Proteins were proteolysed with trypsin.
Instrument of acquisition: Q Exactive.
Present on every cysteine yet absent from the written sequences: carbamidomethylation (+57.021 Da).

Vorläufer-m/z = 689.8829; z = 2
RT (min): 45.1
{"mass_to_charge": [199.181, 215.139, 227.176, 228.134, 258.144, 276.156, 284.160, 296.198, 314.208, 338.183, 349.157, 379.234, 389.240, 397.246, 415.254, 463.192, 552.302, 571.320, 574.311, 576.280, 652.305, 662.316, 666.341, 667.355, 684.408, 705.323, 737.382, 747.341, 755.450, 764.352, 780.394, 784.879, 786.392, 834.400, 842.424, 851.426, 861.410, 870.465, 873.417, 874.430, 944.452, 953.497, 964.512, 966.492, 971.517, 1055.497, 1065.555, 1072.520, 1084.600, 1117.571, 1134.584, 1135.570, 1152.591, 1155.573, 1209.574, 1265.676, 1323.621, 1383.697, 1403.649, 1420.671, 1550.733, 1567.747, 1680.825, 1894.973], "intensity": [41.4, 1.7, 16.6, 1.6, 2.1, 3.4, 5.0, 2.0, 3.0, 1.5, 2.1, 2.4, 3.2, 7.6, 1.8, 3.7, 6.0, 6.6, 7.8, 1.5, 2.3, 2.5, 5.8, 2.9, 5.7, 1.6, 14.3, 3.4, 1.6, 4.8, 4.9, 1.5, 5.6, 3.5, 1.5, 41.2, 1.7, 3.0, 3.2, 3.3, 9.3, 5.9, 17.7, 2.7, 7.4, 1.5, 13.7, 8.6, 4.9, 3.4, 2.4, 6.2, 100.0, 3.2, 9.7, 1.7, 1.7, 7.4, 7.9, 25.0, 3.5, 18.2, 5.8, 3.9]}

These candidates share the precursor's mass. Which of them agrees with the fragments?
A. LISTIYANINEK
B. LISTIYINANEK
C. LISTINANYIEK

Best fit: C
Totals of matched b and y ions: 9 for A, 9 for B and 13 for C.

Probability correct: 0.99
Explained peaks: 276.156 [y2], 389.240 [y3], 552.302 [y4], 666.341 [y5], 737.382 [y6], 851.426 [y7], 964.512 [y8], 1065.555 [y9], 1152.591 [y10], 1265.676 [y11], 227.176 [b2], 314.208 [b3], 415.254 [b4], 258.144 [y2-H2O], 834.400 [y7-NH3], 1134.584 [y10-H2O], 1135.570 [y10-NH3], 296.198 [b3-H2O], 397.246 [b4-H2O], 199.181 [a2], 215.139 [TI internal], 228.134 [IN internal], 463.192 [NANY internal]